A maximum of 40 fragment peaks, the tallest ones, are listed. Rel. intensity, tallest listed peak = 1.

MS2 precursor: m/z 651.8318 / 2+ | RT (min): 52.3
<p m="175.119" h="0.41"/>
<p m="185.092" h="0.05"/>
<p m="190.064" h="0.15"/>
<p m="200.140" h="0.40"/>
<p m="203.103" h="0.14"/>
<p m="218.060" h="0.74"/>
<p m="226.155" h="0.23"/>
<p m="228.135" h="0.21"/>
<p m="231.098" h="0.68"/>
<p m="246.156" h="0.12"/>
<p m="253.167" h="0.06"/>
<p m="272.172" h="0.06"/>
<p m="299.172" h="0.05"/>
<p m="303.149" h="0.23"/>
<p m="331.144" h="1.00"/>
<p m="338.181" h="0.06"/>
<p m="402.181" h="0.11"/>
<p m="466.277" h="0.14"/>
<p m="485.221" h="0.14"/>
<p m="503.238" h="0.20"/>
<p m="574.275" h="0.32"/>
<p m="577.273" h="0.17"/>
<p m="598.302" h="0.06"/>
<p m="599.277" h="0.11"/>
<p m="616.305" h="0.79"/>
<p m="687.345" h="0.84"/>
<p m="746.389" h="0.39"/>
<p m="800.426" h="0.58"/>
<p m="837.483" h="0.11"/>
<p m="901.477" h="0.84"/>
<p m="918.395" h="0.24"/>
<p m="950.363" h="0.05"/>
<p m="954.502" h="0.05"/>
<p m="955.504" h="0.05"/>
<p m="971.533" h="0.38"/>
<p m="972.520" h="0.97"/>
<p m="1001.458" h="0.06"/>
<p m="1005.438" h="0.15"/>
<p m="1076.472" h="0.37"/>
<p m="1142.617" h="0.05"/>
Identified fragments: 175.12 -> y1, 616.31 -> y6, 800.43 -> y8, 901.48 -> y9, 972.52 -> y10, 218.06 -> b2, 331.14 -> b3, 402.18 -> b4, 687.35 -> b7, 598.30 -> y6-H2O, 599.28 -> y6-NH3, 954.50 -> y10-H2O, 485.22 -> b5-H2O, 190.06 -> a2, 303.15 -> a3, 203.10 -> int ET-CO, 231.10 -> int ET, 955.50 -> y10-H2O isotope
Best hit: GC(cam)LATALPGETGR (near certain)
Molecular formula: C53H91N17O19S; Precursor mass error: +7.1 ppm; Order not shown by the fragments: G1-C2, A6-L7, P8-G12

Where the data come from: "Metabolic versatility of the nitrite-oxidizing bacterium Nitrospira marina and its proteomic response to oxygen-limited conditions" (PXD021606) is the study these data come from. Species: Nitrospira marina Nb-295. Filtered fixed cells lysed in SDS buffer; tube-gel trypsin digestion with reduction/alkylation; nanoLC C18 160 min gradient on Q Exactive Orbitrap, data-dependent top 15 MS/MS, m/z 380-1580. Sample conditions: strain: Nb-295; material: cells. enzyme=trypsin. The mass spectrometer used for acquisition was Q Exactive.